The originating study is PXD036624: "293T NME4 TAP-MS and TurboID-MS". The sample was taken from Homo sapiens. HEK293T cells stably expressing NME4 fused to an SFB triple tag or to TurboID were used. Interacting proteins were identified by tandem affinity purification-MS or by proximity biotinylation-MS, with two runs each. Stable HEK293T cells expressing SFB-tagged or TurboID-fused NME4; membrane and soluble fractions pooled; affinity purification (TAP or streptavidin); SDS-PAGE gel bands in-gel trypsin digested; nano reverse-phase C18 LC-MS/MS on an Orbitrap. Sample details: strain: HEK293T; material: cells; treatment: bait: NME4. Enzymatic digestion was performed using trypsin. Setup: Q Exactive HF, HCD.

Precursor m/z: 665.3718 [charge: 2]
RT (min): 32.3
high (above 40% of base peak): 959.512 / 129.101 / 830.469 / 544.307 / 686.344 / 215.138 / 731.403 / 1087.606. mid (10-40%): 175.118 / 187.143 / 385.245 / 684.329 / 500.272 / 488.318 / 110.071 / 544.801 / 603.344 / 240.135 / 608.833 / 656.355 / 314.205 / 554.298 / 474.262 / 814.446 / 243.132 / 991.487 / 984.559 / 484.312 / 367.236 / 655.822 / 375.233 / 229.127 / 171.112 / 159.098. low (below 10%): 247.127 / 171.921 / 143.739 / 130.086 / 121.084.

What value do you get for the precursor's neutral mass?
1328.729 Da, calculated as (m/z − 1.00728) × 2.

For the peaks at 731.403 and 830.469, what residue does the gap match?
Gap of 99.066 observed, consistent with residue mass 99.068 for valine (V).

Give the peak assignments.
175.12	y1
215.14	a2
243.13	b2
314.21	internal LTV
375.23	y3
488.32	y4
500.27	b4
544.31	y9++
603.34	y5
608.83	y10++
731.40	y6
830.47	y7
959.51	y8
1087.61	y9

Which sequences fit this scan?
LEKEVQDLTVR
Probability correct: 99%
Other possibilities: n/a

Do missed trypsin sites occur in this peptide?
1 altogether: after K3.

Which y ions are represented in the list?
y1, y3, y4, y5, y6, y7, y8, y9 and y10.

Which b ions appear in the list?
b2 and b4.